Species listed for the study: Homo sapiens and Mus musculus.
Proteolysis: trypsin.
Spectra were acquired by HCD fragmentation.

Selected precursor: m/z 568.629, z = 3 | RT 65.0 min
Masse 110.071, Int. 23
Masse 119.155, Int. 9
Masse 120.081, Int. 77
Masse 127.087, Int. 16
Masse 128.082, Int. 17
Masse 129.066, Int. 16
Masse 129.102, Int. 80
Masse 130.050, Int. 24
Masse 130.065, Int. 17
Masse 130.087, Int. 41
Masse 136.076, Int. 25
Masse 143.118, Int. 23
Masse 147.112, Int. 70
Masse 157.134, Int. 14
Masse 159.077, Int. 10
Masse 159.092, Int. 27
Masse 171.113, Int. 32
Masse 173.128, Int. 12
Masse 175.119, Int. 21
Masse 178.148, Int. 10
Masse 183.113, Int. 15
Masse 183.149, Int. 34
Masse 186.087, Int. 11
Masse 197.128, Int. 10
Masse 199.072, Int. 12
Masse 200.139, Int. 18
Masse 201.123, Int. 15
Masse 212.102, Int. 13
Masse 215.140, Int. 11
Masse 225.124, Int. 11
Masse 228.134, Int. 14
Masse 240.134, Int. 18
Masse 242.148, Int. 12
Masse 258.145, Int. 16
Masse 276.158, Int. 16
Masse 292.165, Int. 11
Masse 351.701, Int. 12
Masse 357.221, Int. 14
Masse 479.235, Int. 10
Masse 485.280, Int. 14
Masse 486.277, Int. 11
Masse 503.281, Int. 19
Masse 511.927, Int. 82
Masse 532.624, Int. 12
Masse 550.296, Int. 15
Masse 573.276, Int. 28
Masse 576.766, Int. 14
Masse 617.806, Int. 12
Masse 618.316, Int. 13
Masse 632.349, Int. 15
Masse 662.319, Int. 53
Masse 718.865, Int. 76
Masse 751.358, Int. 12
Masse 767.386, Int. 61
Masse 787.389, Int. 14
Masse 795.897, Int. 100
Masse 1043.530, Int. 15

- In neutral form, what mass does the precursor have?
  With 1.00728 as the proton mass, (m/z − 1.00728) × 3 = 1702.865 Da.

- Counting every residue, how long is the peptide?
  14 amino acid residues.

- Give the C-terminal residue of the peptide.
  K, that is, lysine.

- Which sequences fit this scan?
  1. LGPLTRDFWDNLEK, 99%

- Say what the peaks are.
  147.112 y1, 276.158 y2, 503.281 y4, 618.316 y5, 662.319 y10^2+, 718.865 y11^2+, 767.386 y12^2+, 511.927 y12^3+, 795.897 y13^2+, 171.113 b2, 129.102 y1-H2O, 130.087 y1-NH3, 258.145 y2-H2O, 787.389 y13-NH3^2+, 143.118 a2, 197.128 internal LT-H2O, 200.139 internal NL-CO, 215.140 internal LT, 228.134 internal NL, 120.081 imm(F), 159.092 imm(W)